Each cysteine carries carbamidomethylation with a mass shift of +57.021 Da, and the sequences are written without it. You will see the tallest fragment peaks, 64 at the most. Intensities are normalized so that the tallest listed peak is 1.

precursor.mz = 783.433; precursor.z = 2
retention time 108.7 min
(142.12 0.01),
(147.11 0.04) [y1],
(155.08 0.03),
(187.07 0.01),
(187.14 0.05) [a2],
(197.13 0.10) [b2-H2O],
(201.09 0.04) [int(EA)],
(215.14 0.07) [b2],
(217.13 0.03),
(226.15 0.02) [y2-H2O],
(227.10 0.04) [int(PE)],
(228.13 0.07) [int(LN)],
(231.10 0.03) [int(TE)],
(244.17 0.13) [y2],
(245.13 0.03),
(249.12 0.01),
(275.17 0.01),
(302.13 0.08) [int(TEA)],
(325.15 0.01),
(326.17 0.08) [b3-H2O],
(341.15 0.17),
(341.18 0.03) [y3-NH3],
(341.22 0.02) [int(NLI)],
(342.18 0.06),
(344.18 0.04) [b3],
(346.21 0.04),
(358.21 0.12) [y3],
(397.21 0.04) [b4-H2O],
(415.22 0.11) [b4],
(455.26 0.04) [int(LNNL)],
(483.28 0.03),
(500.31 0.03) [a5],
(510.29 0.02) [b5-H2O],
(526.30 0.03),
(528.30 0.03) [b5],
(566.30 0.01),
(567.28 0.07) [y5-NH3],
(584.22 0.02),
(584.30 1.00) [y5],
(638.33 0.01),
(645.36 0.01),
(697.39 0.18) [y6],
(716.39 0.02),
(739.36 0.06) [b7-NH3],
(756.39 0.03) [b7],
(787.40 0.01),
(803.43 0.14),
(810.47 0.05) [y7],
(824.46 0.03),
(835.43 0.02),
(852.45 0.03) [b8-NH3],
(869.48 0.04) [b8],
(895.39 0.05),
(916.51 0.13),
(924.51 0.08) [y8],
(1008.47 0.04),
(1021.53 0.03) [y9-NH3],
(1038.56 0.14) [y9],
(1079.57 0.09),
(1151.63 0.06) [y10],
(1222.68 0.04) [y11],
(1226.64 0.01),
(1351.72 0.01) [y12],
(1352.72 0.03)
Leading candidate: LTEALNNLIPENPK
Probability: 0.99
Modified residues: none; Formula: C69H116N18O23; Share of listed intensity explained: 73%; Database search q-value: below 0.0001; From protein: Propionyl-CoA carboxylase beta chain (pccB, Q6MGR4); Position in protein: 273-286; Protein's organism: Bdellovibrio bacteriovorus; Residues whose order the peaks leave open: L1-T2, P10-E11
Apparently also in the isolation window: GEGPFYLSAGEIAQK/2 at m/z 783.90, with b2 at 187.07; y2 at 275.17; b4 at 341.15; y3 at 346.21; y7 at 716.39; y8 at 803.43; y9 at 916.51; y10 at 1079.57; y11 at 1226.64

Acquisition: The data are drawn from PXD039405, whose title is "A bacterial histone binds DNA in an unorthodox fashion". Sample conditions: organism: Bdellovibrio bacteriovorus; material: cells; extract: whole cell extract; method: Q Exactive, HCD, 120 min gradient. The digesting enzyme was trypsin. Frag. method: HCD.